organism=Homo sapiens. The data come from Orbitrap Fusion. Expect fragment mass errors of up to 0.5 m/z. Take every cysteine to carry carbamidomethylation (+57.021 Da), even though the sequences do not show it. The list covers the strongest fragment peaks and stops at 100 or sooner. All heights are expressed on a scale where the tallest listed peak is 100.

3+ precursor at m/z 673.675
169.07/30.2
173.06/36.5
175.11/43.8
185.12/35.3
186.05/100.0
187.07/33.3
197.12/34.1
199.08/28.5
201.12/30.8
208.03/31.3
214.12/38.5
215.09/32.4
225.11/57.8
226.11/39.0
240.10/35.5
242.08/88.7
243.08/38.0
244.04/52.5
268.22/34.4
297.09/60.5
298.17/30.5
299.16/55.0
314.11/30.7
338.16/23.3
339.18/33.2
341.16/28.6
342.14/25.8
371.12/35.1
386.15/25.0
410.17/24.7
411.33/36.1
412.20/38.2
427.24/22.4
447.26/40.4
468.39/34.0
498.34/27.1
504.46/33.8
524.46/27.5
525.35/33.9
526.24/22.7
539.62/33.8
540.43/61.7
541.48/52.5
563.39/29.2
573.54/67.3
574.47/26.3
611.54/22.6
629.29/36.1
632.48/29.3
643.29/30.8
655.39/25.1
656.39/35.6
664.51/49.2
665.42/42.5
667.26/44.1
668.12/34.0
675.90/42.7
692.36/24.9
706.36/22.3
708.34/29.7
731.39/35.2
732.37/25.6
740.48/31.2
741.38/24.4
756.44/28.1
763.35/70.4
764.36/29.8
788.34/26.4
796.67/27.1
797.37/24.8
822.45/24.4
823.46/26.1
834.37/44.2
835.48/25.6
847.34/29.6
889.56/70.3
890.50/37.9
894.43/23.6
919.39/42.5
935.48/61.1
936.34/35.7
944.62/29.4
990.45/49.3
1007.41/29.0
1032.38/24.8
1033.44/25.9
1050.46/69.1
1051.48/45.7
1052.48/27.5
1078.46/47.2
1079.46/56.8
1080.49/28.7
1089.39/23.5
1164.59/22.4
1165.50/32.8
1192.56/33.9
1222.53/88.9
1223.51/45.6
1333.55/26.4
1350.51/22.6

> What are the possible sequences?
LQGQLEQGDDTAAER(+10)LEK(+8)
Reliability: 99%

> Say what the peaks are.
199.08: y3²⁺ | 563.39: y4 | 692.36: y5 | 763.35: y6 | 834.37: y7 | 935.48: y8 | 1050.46: y9 | 1165.50: y10 | 1222.53: y11 | 1350.51: y12 | 675.90: y12²⁺ | 740.48: y13²⁺ | 796.67: y14²⁺ | 889.56: y16²⁺ | 242.08: b2 | 299.16: b3 | 427.24: b4 | 797.37: b7 | 664.51: b13²⁺ | 1033.44: y9-NH3 | 1333.55: y12-NH3 | 944.62: y17-H2O²⁺ | 410.17: b4-NH3 | 655.39: b13-H2O²⁺ | 214.12: a2 | 788.34: y14-NH3²⁺ or y14-H2O²⁺ | 764.36: y6 isotope | 835.48: y7 isotope | 936.34: y8 isotope | 1051.48: y9 isotope | 1223.51: y11 isotope